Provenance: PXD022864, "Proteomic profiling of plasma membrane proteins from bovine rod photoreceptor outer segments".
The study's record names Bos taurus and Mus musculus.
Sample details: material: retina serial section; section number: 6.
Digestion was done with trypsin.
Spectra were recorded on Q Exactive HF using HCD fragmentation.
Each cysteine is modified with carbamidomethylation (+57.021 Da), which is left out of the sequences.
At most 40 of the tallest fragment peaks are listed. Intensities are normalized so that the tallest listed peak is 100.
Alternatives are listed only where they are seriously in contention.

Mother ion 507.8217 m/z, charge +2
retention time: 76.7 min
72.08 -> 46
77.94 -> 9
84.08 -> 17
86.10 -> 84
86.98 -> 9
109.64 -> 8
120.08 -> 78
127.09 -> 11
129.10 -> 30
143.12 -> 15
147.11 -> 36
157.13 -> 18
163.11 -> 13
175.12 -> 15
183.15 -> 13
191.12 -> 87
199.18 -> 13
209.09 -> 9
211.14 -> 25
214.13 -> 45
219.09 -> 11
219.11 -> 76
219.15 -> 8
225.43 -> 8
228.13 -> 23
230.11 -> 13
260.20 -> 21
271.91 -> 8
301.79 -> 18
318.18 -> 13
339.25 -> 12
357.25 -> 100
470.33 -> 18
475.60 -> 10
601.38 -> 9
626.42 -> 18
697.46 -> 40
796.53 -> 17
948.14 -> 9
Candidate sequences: {"AFVAGVLPLK": "99%"}
Modifications: none | Molecular formula: C50H83N11O11 | Error: +1.5 ppm | Explained intensity: 73% | Taxon: Mus musculus | Precursor neutral mass: 1013.629 Da
What each peak is: {"72.08": "immonium V", "84.08": "immonium K-NH3", "86.10": "immonium L/I", "120.08": "immonium F", "129.10": "y1-H2O", "147.11": "y1", "183.15": "int(LP-CO)", "191.12": "a2", "211.14": "int(LP)", "219.11": "b2", "228.13": "int(VAG)", "260.20": "y2", "318.18": "b3", "357.25": "y3", "470.33": "y4", "626.42": "y6", "697.46": "y7", "796.53": "y8"}